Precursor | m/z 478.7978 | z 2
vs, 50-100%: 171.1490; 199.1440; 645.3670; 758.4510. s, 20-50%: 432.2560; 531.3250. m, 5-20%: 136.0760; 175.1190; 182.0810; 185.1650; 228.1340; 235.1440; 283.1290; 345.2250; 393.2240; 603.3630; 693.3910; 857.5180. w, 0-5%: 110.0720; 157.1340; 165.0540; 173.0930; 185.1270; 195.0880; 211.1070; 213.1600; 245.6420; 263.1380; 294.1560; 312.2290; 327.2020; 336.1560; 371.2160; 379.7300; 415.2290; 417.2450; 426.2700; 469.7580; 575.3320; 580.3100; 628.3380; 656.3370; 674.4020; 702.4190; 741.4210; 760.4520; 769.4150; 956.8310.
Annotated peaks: y7 = 758.45, a2 = 171.15, b2 = 199.14, y6 = 645.37, y4 = 432.26, y5 = 531.33, internal-IN = 228.13, y8 = 857.52, y1 = 175.12, internal-VI-CO = 185.17, y3 = 345.23, y6-NH3 = 628.34, b3 = 312.23, internal-VIN = 327.20, y7(2+) = 379.73, y7-NH3 = 741.42, internal-VI = 213.16, b4 = 426.27, y7-NH3(2+) = 371.22, y4-NH3 = 415.23
ID: VVINVSGLR
Certainty: near certain
PTMs: none | Chemical formula: C42H77N13O12 | Calculated mass: 955.5815 Da | Explained intensity: 78% | Cleavages seen: 7 of 8 | Source protein: Potassium voltage-gated channel subfamily A member 4 (Kcna4, Q61423) | Protein positions: 179-187 | Measured neutral mass: 955.581 Da | Order taken from the database: G7-L8

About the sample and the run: Sample: Mus musculus. Sample conditions: material: brain. Peptides were produced with trypsin as the protease. MS instrument: Q Exactive.